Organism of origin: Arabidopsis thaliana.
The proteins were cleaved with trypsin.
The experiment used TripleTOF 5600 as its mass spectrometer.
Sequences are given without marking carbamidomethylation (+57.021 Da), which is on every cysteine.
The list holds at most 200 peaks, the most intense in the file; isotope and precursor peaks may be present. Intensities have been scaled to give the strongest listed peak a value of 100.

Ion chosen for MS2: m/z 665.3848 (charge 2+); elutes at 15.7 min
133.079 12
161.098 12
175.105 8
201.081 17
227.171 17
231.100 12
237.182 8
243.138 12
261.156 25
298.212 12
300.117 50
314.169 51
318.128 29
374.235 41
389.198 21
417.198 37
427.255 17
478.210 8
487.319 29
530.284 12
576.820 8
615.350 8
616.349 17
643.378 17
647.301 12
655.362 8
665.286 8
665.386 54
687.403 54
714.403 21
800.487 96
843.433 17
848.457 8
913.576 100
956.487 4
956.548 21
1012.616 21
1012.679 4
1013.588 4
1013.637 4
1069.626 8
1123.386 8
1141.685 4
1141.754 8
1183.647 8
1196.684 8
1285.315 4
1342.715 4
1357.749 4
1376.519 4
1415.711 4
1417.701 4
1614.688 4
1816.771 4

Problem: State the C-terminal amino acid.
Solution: Lysine (K).

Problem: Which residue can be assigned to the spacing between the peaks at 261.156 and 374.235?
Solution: It works out to 113.079, which fits leucine or isoleucine (L/I) (residue mass 113.084).

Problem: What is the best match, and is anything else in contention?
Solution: STEVLIAEILNK
ID confidence: confident
Could also be: -

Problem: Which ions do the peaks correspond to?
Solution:
261.156	y2
374.235	y3
487.319	y4
687.403	y6
800.487	y7
913.576	y8
1141.685	y10
318.128	b3
417.198	b4
530.284	b5
643.378	b6
714.403	b7
843.433	b8
956.548	b9
1069.626	b10
1183.647	b11
300.117	b3-H2O
665.386	parent^2
231.100	TE internal
298.212	LIA internal
314.169	IAE internal
427.255	LIAE internal